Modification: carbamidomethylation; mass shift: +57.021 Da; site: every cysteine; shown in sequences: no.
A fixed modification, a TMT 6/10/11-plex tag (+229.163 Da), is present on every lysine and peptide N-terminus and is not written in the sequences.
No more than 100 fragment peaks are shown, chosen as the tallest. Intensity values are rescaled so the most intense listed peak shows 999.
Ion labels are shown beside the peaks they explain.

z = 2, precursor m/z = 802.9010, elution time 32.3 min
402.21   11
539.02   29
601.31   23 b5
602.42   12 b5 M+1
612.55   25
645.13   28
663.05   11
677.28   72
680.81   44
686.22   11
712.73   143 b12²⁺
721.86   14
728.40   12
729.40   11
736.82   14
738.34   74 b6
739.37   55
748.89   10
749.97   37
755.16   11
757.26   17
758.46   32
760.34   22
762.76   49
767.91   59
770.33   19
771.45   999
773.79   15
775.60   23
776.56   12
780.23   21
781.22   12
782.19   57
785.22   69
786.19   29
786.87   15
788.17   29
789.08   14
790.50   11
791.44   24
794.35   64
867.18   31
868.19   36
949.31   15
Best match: AAASAHPLQM(ox)EAY
Est. probability: 99%
Molecular formula: C67[13C]4H110N17[15N]O22S
Calculated mass: 1603.7867 Da
Explained intensity: 11%
Bond coverage: 3 of 12
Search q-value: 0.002
Residues the ladder does not order: A1-A5, P7-A12

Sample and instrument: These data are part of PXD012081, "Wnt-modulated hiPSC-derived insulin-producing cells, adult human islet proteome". organism=Homo sapiens. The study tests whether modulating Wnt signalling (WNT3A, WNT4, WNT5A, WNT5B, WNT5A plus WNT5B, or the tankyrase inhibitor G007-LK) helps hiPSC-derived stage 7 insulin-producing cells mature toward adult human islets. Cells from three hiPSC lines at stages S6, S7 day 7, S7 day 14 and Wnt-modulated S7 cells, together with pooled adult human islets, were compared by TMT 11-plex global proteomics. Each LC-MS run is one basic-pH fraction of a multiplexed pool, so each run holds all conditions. Experimental condition: run type: fraction series; material: hiPSC-derived pancreatic endocrine cells and adult pancreatic islets (mixed in TMT pool); extract: basic pH reversed-phase peptide fraction. Proteolytic enzyme: trypsin. Fragmentation by CID; spectra measured on Orbitrap Fusion. Fragment tolerance: 0.5 m/z.